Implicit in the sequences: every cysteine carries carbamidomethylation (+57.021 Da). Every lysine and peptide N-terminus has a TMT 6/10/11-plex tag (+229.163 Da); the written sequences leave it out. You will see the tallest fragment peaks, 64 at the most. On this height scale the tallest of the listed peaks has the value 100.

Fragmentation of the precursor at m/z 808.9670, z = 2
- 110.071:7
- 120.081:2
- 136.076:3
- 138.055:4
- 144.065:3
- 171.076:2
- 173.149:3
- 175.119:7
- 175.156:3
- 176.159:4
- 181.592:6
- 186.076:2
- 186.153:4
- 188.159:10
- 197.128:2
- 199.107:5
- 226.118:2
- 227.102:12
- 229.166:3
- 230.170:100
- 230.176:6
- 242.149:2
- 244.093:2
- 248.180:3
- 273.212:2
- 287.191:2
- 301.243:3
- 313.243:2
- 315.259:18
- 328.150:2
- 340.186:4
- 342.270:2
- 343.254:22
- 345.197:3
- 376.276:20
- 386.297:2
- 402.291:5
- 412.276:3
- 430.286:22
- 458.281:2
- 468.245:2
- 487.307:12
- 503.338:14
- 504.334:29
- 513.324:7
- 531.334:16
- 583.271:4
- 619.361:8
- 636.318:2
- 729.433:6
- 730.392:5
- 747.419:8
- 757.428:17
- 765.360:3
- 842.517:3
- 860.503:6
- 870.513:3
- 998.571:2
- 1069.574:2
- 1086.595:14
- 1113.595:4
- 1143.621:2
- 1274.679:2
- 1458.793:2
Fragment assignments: 376.276 -> y1, 504.334 -> y2, 619.361 -> y3, 747.419 -> y4, 860.503 -> y5, 1086.595 -> y7, 1274.679 -> y9, 343.254 -> b1, 430.286 -> b2, 531.334 -> b3, 757.428 -> b5, 870.513 -> b6, 998.571 -> b7, 1113.595 -> b8, 487.307 -> y2-NH3, 730.392 -> y4-NH3, 1069.574 -> y7-NH3, 412.276 -> b2-H2O, 513.324 -> b3-H2O, 315.259 -> a1, 402.291 -> a2, 503.338 -> a3, 729.433 -> a5, 842.517 -> a6, 199.107 -> internal-TP, 227.102 -> internal-PE, 242.149 -> internal-IQ, 244.093 -> internal-QD, 328.150 -> internal-TPE, 340.186 -> internal-PEI, 468.245 -> internal-PEIQ, 583.271 -> internal-PEIQD, 230.170 -> whole tag
Peptide candidates: {"LSTPEIQDQK": "high"}
Molecular formula: C65[13C]8H123N15[15N]2O23
Calculated monoisotopic mass: 1615.9187 Da
Error: +0.5 ppm
Backbone bonds with an ion: 8 of 9
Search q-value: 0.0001
Neutral mass: 1615.919 Da

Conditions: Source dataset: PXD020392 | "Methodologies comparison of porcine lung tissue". The sample was taken from Sus scrofa domesticus. Experimental condition: material: lung tissue; tmt mix: control and hydrogen sulfide inhalation lung samples; fraction: fraction 4. enzyme=trypsin. The fragmentation method was HCD, and the measurements were made on Orbitrap Fusion Lumos.